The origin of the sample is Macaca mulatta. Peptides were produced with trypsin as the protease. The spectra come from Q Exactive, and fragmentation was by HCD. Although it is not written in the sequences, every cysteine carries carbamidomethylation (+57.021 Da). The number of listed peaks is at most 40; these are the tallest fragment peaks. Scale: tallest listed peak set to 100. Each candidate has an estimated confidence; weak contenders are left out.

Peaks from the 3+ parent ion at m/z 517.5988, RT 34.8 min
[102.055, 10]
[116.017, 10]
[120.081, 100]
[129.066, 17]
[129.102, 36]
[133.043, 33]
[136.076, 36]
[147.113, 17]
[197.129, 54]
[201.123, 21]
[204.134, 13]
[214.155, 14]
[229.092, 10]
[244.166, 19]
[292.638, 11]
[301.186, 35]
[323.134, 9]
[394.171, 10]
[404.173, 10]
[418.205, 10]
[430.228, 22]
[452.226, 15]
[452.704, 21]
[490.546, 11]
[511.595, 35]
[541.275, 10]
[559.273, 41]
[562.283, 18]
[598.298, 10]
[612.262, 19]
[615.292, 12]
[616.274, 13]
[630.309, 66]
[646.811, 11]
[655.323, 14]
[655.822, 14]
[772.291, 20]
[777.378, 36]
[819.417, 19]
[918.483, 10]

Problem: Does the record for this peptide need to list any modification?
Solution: Nope.

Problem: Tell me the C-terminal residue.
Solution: K, that is, lysine.

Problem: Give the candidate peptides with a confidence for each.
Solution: QINNYVEKETQGK (99%)

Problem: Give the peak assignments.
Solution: 102.055 [imm. E], 129.102 [y1-H2O+], 136.076 [imm. Y], 147.113 [y1+], 204.134 [y2+], 214.155 [a2+], 452.226 [b4-H2O+], 511.595 [prec-H2O+++], 541.275 [y9++], 562.283 [y5+], 598.298 [y10++], 615.292 [b5-H2O+], 616.274 [b5-NH3+], 646.811 [y11-NH3++], 655.323 [y11++], 655.822 [y11++ isotope], 819.417 [y7+], 918.483 [y8+]

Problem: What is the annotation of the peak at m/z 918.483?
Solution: Identity of m/z 918.483: y8+ - the last 8 residues (VEKETQGK), charge 1+.

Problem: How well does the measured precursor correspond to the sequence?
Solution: The mass error is +0.6 ppm, as the calculated m/z is 517.5985.

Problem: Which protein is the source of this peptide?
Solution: Alpha-1-antitrypsin (SERPINA1, F6U0C8), residues 220 to 232; the same sequence is also encoded elsewhere (other genes: 1).

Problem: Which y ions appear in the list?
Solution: y1, y2, y5, y7, y8, y9, y10 and y11.